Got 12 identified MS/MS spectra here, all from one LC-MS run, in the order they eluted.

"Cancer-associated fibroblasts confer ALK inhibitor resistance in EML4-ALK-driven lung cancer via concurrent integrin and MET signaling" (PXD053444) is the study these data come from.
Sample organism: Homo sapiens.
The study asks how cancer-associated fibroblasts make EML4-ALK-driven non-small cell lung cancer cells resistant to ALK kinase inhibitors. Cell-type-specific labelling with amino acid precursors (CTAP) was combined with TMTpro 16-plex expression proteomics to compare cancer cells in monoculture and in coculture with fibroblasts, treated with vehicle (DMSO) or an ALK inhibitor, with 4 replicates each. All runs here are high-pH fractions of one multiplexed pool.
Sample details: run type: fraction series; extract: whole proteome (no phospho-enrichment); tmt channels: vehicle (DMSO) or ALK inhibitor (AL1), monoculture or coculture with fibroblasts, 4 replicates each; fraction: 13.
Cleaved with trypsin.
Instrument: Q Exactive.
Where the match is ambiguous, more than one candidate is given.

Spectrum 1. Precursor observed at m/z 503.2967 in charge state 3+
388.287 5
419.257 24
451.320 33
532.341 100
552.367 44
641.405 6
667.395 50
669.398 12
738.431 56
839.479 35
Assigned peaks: 451.320 (y(1) +K[+304.2071]) | 552.367 (y(2) +T) | 667.395 (y(3) +D) | 738.431 (y(4) +A) | 839.479 (y(5) +T) | 419.257 (b(2) +[+304.2071]-GG) | 532.341 (b(3) +I) | 669.398 (b(4) +H) | 641.405 (a(4))
Potential peptides:
1. [+304.2071]-GGIHTADTK[+304.2071] 0.99

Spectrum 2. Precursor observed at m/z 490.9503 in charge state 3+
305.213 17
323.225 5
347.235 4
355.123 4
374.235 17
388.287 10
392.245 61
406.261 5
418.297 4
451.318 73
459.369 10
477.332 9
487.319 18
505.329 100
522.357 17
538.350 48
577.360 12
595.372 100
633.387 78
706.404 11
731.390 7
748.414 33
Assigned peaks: 451.318 (y(1) +K[+304.2071]) | 538.350 (y(2) +S) | 595.372 (y(3) +G) | 392.245 (b(1) +[+304.2071]-S) | 505.329 (b(2) +L) | 633.387 (b(3) +Q) | 748.414 (b(4) +D) | 577.360 (y(3)-18) | 706.404 (y(4)-17) | 487.319 (b(2)-18) | 731.390 (b(4)-17) | 477.332 (a(2)) | 305.213 (intact tag)
Potential peptides:
1. [+304.2071]-SLQDQGSK[+304.2071] 0.99

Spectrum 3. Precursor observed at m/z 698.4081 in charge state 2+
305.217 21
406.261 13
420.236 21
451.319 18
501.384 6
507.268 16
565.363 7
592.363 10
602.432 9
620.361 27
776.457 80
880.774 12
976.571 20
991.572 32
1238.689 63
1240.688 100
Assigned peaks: 451.319 (y(1) +K[+304.2071]) | 565.363 (y(2) +N) | 776.457 (y(4) +PN) | 976.571 (y(6) +SL) | 420.236 (b(1) +[+304.2071]-D) | 507.268 (b(2) +S) | 620.361 (b(3) +L) | 592.363 (a(3))
Potential peptides:
1. [+304.2071]-DSLPNNK[+304.2071] 0.98

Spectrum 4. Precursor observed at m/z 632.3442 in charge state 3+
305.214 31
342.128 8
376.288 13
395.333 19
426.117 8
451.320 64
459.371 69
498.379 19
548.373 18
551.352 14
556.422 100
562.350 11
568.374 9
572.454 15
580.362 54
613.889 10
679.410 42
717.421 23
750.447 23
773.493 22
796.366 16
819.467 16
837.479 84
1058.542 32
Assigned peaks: 451.320 (y(1) +K[+304.2071]) | 580.362 (y(2) +E) | 717.421 (y(3) +H) | 1058.542 (y(6) +PED) | 551.352 (b(2) +[+304.2071]-VF) | 679.410 (b(3) +Q) | 750.447 (b(4) +A) | 837.479 (b(5) +S) | 562.350 (y(2)-18) | 819.467 (b(5)-18) | 376.288 (a(1)) | 342.128 (int. PED) | 305.214 (intact tag)
Potential peptides:
1. [+304.2071]-VFQASPEDHEK[+304.2071] 0.99

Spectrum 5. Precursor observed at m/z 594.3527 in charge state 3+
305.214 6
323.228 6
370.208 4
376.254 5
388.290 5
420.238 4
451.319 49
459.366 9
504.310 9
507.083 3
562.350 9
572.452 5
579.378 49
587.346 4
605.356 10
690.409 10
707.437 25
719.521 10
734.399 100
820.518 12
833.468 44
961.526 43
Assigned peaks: 451.319 (y(1) +K[+304.2071]) | 579.378 (y(2) +Q) | 707.437 (y(3) +Q) | 820.518 (y(4) +L) | 376.254 (b(1) +[+304.2071]-A) | 504.310 (b(2) +Q) | 605.356 (b(3) +T) | 734.399 (b(4) +E) | 833.468 (b(5) +V) | 961.526 (b(6) +Q) | 562.350 (y(2)-17) | 690.409 (y(3)-17) | 587.346 (b(3)-18) | 370.208 (int. QLQ) | 305.214 (intact tag)
Potential peptides:
1. [+304.2071]-AQTEVQLQQK[+304.2071] 0.99

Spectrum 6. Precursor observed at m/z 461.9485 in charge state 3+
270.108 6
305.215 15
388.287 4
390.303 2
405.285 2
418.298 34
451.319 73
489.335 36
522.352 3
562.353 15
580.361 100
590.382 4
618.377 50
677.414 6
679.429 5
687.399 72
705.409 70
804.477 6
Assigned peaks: 451.319 (y(1) +K[+304.2071]) | 580.361 (y(2) +E) | 679.429 (y(3) +V) | 418.298 (b(1) +[+304.2071]-L) | 489.335 (b(2) +A) | 618.377 (b(3) +E) | 705.409 (b(4) +S) | 804.477 (b(5) +V) | 562.353 (y(2)-18) | 687.399 (b(4)-18) | 390.303 (a(1)) | 590.382 (a(3)) | 677.414 (a(4)) | 305.215 (intact tag)
Potential peptides:
1. [+304.2071]-LAESVEK[+304.2071] 0.99

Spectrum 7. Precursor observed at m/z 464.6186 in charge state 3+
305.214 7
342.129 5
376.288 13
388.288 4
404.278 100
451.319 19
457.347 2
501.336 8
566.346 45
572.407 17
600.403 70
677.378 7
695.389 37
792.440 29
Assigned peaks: 451.319 (y(1) +K[+304.2071]) | 566.346 (y(2) +D) | 695.389 (y(3) +E) | 792.440 (y(4) +P) | 404.278 (b(1) +[+304.2071]-V) | 501.336 (b(2) +P) | 600.403 (b(3) +V) | 677.378 (y(3)-18) | 376.288 (a(1)) | 572.407 (a(3)) | 342.129 (int. PED) | 305.214 (intact tag)
Potential peptides:
1. [+304.2071]-VPVPEDK[+304.2071] 0.99

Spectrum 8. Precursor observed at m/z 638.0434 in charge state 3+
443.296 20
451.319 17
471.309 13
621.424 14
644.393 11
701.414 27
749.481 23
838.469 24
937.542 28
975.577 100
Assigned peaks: 451.319 (y(1) +K[+304.2071]) | 621.424 (y(3) +GL) | 749.481 (y(5) +GA) | 975.577 (y(7) +PE) | 644.393 (b(3) +[+304.2071]-LPE) | 701.414 (b(4) +G) | 838.469 (b(5) +H) | 937.542 (b(6) +V)
Potential peptides:
1. [+304.2071]-LPEGHVPEGAGLK[+304.2071] 0.99

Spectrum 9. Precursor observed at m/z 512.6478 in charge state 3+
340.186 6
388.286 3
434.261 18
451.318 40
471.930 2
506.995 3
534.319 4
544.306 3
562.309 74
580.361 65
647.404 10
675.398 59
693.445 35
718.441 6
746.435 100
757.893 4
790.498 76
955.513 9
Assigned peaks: 451.318 (y(1) +K[+304.2071]) | 580.361 (y(2) +E) | 693.445 (y(3) +L) | 790.498 (y(4) +P) | 434.261 (b(1) +[+304.2071]-E) | 562.309 (b(2) +Q) | 675.398 (b(3) +L) | 746.435 (b(4) +A) | 544.306 (b(2)-18) | 534.319 (a(2)) | 647.404 (a(3)) | 718.441 (a(4)) | 340.186 (int. PLE)
Potential peptides:
1. [+304.2071]-EQLAPLEK[+304.2071] 0.99

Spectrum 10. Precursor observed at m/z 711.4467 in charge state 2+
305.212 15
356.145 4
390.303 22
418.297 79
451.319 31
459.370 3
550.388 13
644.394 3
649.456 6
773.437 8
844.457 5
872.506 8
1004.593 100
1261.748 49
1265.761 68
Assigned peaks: 451.319 (y(1) +K[+304.2071]) | 550.388 (y(2) +V) | 649.456 (y(3) +V) | 1004.593 (y(6) +PEE) | 418.297 (b(1) +[+304.2071]-L) | 644.394 (b(3) +PE) | 773.437 (b(4) +E) | 872.506 (b(5) +V) | 390.303 (a(1)) | 356.145 (int. PEE) | 305.212 (intact tag)
Potential peptides:
1. [+304.2071]-LPEEVVK[+304.2071] 0.98

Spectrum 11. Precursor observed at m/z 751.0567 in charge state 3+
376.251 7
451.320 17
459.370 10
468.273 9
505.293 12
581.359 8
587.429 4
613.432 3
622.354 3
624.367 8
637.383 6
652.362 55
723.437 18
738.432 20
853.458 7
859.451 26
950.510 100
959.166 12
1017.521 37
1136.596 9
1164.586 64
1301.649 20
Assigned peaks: 451.320 (y(1) +K[+304.2071]) | 637.383 (y(3) +GE) | 738.432 (y(4) +T) | 853.458 (y(5) +D) | 950.510 (y(6) +P) | 468.273 (b(1) +[+304.2071]-Y) | 581.359 (b(2) +I) | 859.451 (b(4) +YD) | 1017.521 (b(6) +SA) | 1164.586 (b(7) +F) | 1301.649 (b(8) +H) | 1136.596 (a(7))
Potential peptides:
1. [+304.2071]-YIYDSAFHPDTGEK[+304.2071] 0.99

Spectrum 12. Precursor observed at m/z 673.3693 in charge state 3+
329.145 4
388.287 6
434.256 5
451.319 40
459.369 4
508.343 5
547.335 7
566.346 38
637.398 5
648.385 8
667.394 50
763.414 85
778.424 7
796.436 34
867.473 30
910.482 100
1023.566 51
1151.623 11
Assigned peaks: 451.319 (y(1) +K[+304.2071]) | 566.346 (y(2) +D) | 667.394 (y(3) +T) | 796.436 (y(4) +E) | 867.473 (y(5) +A) | 434.256 (b(1) +[+304.2071]-E) | 547.335 (b(2) +L) | 648.385 (b(3) +T) | 763.414 (b(4) +D) | 910.482 (b(5) +F) | 1023.566 (b(6) +L) | 1151.623 (b(7) +Q) | 778.424 (y(4)-18) | 329.145 (int. QAE)
Potential peptides:
1. [+304.2071]-ELTDFLQAETDK[+304.2071] 0.99